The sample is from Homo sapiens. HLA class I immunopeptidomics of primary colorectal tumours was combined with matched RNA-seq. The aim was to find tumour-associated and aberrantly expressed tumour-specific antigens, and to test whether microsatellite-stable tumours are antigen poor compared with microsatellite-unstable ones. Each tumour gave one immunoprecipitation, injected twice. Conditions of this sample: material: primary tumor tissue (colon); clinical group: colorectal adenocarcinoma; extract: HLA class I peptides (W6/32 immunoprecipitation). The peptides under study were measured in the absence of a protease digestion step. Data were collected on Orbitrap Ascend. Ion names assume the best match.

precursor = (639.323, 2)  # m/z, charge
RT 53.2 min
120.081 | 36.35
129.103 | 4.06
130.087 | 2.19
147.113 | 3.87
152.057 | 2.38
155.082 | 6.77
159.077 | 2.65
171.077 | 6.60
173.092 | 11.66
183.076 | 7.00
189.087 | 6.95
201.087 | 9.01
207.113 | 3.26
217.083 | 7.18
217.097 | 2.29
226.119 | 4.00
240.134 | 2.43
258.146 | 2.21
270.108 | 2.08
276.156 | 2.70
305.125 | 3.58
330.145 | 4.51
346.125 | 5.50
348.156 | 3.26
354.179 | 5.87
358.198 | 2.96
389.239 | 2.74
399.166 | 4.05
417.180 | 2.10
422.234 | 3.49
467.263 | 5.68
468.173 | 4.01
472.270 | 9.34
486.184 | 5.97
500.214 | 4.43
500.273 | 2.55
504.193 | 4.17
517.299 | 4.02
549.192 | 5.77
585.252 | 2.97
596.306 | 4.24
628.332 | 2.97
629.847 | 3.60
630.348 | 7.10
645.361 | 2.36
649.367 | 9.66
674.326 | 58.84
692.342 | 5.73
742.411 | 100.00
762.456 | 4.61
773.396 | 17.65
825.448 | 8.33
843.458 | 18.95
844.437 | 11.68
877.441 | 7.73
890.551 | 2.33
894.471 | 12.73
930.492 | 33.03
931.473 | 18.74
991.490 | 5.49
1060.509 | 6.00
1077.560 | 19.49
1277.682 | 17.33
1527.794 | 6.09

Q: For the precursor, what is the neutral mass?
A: Neutral mass: 1276.631 Da; formula: (m/z − 1.00728) × 2.

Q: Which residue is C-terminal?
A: K (lysine).

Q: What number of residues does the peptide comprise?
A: Residue count: 11.

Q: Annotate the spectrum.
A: y1 +K at 147.113, y2 +E at 276.156, y3 +L at 389.239, y4 +Q at 517.299, y5 +Q at 645.361, y6 +P at 742.411, y7 +T at 843.458, y7++ at 422.234, y8 +S at 930.492, y9 +F at 1077.560, b2 +EA at 201.087, b3 +F at 348.156, y1-H2O at 129.103, y1-NH3 at 130.087, y2-H2O at 258.146, y4-NH3 at 500.273, y5-NH3 at 628.332, y7-H2O at 825.448, b2-H2O at 183.076, b3-H2O at 330.145, b4-H2O at 417.180, a2 at 173.092, int ST-H2O at 171.077, int ST at 189.087, int PQ at 226.119, int PQQ at 354.179, int PQQL at 467.263, int PQQLE at 596.306, imm. F at 120.081

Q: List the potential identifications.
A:
1. EAFSTPQQLEK (0.99)

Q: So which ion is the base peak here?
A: Ion: y6. m/z: 742.411. Corresponds to the last 6 residues (PQQLEK), charge 1+.